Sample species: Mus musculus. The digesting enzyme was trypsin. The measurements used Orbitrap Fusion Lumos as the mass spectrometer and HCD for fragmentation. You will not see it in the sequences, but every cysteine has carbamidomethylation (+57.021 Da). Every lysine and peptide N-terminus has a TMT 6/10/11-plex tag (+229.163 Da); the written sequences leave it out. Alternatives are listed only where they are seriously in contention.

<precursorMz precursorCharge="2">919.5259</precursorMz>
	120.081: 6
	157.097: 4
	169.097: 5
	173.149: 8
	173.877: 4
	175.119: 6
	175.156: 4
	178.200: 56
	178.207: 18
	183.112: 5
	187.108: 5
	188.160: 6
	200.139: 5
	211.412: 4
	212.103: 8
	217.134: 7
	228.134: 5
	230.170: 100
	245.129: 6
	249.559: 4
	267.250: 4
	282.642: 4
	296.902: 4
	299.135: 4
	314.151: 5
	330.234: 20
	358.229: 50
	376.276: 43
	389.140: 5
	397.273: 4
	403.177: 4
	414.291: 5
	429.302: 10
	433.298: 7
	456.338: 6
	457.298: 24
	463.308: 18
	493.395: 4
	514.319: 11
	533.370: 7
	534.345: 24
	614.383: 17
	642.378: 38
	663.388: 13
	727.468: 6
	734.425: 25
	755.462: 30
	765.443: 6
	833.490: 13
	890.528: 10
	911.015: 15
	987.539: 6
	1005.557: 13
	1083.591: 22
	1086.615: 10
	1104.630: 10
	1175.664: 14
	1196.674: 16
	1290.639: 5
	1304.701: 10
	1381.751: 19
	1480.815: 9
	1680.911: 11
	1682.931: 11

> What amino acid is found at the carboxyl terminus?
Lysine [K].

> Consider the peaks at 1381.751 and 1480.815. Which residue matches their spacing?
A difference of 99.064 is observed; it matches valine (V), residue mass 99.068.

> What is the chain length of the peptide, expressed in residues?
A total of 13 residues.

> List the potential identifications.
QVGQLYSVAEASK 0.99

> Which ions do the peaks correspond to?
157.097,internal VG
169.097,internal SV-18
187.108,internal SV
230.170,whole tag
330.234,a1
358.229,b1
376.276,y1
429.302,a2
457.298,b2
463.308,y2
514.319,b3
534.345,y3
614.383,a4
642.378,b4
663.388,y4
727.468,a5
734.425,y5
755.462,b5
833.490,y6
911.015,parent-17(2+)
987.539,b7-18
1005.557,b7
1083.591,y8
1086.615,b8-18
1104.630,b8
1175.664,b9
1196.674,y9
1304.701,b10
1381.751,y11
1480.815,y12

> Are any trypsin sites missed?
None.

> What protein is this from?
Phosphatidylinositol transfer protein beta isoform (Pitpnb, P53811), residues 19 to 31 (not unique: other genes encoding it, 1).